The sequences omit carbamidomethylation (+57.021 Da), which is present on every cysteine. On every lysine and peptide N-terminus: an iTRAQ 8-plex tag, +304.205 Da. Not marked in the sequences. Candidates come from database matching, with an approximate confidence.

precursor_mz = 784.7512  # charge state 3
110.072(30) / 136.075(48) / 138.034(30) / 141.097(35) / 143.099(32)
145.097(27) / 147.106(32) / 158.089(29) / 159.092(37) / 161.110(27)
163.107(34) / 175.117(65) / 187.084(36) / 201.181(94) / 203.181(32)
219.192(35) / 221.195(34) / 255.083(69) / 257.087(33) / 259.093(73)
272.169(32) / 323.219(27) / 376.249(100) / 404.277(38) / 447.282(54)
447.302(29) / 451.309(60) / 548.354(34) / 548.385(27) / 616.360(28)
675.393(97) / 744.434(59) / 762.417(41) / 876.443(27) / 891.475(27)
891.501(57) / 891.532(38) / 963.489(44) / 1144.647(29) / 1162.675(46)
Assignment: AAIDSNSQVGTIFQVLQTR
How sure: fairly high
Could also be: none
Modifications: only the fixed ones; Elemental formula: C95[13C]7H170N29[15N]O33; Precursor error: -18.4 ppm; Matched intensity: 36%; Backbone bonds with an ion: 9 of 18; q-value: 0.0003; Measured neutral mass: 2351.232 Da; Residues the ladder does not order: I3-D4, N6-S7, Q8-V9, G10-I12, Q14-T18
Explained peaks: [(376.249, "b1"), (675.393, "b4"), (175.117, "y1"), (744.434, "y6"), (891.501, "y7"), (447.282, "b2"), (1162.675, "y10"), (963.489, "b7"), (762.417, "b5"), (1144.647, "y10-H2O"), (158.089, "y1-NH3")]

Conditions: The sample comes from Arachis hypogaea. Sample details: run type: fraction series; material: shell; extract: high-pH reversed-phase peptide fraction; itraq channels: mixed treatment conditions. The digesting enzyme was trypsin. MS/MS acquired on TripleTOF 5600.